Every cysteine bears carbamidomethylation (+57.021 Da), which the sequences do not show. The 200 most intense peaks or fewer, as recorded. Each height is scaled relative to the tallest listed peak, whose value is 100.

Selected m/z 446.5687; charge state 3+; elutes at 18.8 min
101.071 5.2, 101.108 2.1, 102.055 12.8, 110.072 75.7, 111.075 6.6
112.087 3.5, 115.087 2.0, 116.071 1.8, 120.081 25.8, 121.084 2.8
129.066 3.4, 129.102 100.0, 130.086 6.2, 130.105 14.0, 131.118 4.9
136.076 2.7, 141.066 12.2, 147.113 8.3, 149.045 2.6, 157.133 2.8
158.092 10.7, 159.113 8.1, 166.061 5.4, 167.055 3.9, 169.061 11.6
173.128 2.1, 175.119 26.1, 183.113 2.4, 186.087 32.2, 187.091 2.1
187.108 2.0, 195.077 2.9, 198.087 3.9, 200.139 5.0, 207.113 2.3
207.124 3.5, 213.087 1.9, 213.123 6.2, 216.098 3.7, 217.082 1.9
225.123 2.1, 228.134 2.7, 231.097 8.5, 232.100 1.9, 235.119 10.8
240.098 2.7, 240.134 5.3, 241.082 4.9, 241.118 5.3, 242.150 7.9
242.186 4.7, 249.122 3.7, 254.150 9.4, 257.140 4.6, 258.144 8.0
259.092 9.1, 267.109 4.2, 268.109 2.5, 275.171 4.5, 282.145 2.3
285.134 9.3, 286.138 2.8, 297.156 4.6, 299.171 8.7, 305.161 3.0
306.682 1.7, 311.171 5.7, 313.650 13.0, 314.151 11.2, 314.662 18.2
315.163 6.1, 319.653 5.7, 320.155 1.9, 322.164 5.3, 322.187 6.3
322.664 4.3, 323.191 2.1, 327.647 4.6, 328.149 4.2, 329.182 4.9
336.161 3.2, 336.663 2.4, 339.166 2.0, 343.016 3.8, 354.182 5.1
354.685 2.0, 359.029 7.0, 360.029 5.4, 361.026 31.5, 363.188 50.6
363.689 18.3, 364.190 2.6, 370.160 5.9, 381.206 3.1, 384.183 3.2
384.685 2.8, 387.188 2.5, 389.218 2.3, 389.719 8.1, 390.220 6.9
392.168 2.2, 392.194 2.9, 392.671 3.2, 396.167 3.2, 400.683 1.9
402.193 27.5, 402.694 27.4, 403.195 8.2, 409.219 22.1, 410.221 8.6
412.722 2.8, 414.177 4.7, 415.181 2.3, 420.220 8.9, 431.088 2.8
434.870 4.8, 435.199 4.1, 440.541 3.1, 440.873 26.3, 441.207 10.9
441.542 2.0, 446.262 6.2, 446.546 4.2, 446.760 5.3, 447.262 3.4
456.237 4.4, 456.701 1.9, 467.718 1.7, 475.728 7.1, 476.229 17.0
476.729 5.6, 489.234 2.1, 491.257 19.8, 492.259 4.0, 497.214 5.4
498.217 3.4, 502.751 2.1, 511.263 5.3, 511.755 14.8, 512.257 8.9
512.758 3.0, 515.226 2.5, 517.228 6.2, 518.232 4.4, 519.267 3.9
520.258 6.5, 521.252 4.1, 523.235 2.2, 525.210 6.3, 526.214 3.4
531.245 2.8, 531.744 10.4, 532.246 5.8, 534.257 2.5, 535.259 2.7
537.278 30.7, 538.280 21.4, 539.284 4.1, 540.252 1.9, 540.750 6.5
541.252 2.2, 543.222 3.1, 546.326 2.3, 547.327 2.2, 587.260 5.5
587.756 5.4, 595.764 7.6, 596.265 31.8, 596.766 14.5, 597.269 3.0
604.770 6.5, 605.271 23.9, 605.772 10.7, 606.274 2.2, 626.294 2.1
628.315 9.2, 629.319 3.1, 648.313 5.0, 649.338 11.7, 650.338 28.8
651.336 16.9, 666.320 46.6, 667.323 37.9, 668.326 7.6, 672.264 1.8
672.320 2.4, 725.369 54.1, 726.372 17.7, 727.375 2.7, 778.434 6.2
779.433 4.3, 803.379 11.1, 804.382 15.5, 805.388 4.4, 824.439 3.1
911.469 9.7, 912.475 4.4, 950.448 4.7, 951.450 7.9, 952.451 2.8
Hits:
* ANLQSVPHASASR (99%)
Molecular formula: C55H92N20O19
Bonds covered: 9 of 12
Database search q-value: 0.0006
Source protein: Apolipoprotein L1 (APOL1, O14791)
Protein's organism: Homo sapiens
Observed mass: 1336.684 Da
Residues whose order the peaks leave open: A1-N2, S10-S12
Ions assigned:
y1 +R 175.119
y4 +SAS 420.220
y5 +A 491.257
y6 +H 628.315
y6(2+) 314.662
y7 +P 725.369
y7(2+) 363.188
y8 +V 824.439
y8(2+) 412.722
y9 +S 911.469
y9(2+) 456.237
b2 +AN 186.087
b3 +L 299.171
y7-18(2+) 354.182
y10-18(2+) 511.263
y10-17(2+) 511.755
b2-17 169.061
b3-17 282.145
b4-18 409.219
a2 158.092
internal-LQS-18 311.171
internal-LQS 329.182
imm. Q 101.071
imm. H 110.072
imm. R-17 112.087
imm. H 13C 111.075
b2 13C 187.091
y6(2+) 13C 315.163
y7-18(2+) 13C 354.685
y7(2+) 13C 363.689
y7(2+) 13C2 364.190
b4-18 13C 410.221
y5 13C 492.259
y10-17(2+) 13C 512.257
y10-17(2+) 13C2 512.758
y6 13C 629.319
y7 13C 726.372
y7 13C2 727.375
y9 13C 912.475

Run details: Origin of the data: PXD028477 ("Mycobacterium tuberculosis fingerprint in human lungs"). Organisms in this study: Homo sapiens and Mycobacterium tuberculosis H37Rv. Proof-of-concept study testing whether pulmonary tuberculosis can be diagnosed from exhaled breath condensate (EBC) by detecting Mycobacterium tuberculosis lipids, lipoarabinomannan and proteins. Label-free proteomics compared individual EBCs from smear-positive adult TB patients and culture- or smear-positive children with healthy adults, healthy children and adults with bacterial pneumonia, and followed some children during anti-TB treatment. EBC lyophilised; 35 µg protein in 5% SDS, TCEP/chloroacetamide, S-Trap trypsin digestion; nanoLC C18 50 cm, 60 min gradient, Q Exactive HF-X DDA top12 HCD; Mascot search against human and M. tuberculosis H37Rv. The sample: material: exhaled breath condensate; extract: total protein, trypsin digest. Digestion of the proteins employed trypsin. Instrument used: Q Exactive HF-X.